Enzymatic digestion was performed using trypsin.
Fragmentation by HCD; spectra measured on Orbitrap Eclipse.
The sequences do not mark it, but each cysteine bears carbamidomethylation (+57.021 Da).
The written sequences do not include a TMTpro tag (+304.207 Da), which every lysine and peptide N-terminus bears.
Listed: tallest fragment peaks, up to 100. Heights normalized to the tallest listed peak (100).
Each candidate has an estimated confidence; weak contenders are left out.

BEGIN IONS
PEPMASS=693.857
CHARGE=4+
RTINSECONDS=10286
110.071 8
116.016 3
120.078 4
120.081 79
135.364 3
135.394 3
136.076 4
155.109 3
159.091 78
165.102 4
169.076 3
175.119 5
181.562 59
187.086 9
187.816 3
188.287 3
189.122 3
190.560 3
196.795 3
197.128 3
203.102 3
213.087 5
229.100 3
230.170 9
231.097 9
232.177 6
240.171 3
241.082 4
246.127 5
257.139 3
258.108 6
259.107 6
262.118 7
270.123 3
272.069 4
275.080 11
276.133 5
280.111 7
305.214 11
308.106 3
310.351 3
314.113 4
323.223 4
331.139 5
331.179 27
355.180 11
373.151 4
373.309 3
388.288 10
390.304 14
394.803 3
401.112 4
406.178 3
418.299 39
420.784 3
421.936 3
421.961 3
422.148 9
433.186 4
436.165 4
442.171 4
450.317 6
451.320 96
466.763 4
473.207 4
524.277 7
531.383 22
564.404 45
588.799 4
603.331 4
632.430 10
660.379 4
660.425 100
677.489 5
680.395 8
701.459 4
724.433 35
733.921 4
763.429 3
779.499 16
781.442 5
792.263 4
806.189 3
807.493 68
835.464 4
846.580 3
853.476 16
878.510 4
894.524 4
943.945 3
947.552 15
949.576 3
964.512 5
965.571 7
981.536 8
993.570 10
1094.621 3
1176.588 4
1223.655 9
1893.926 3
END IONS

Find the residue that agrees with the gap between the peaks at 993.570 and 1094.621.
gap=101.051; residue=threonine (T); residue mass=101.048

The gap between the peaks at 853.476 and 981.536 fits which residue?
Subtraction gives 128.060, which matches the residue mass of glutamine (Q) (128.059).

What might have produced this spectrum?
1. ILEFWTEFNCFQECLK - 0.99

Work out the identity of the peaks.
y1	451.320
y2	564.404
y3	724.433
y4	853.476
y5	981.536
b1	418.299
b2	531.383
b3	660.425
b4	807.493
b5	993.570
b6	1094.621
b7	1223.655
y4-H2O	835.464
y5-NH3	964.512
a1	390.304
a3	632.430
a4	779.499
internal TE-CO	203.102
internal TE-H2O	213.087
internal TE	231.097
internal QE	258.108
internal FN	262.118
internal NC	275.080
internal FQ	276.133
internal CF-CO	280.111
internal CF	308.106
internal FNC	422.148
internal CFQ	436.165
Imm-F	120.081
Imm-W	159.091
whole tag	305.214

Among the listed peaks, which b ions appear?
b1, b2, b3, b4, b5, b6 and b7.

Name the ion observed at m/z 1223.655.
m/z 1223.655, ion b7, the first 7 residues (ILEFWTE), charge 1+.

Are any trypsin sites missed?
The peptide contains none.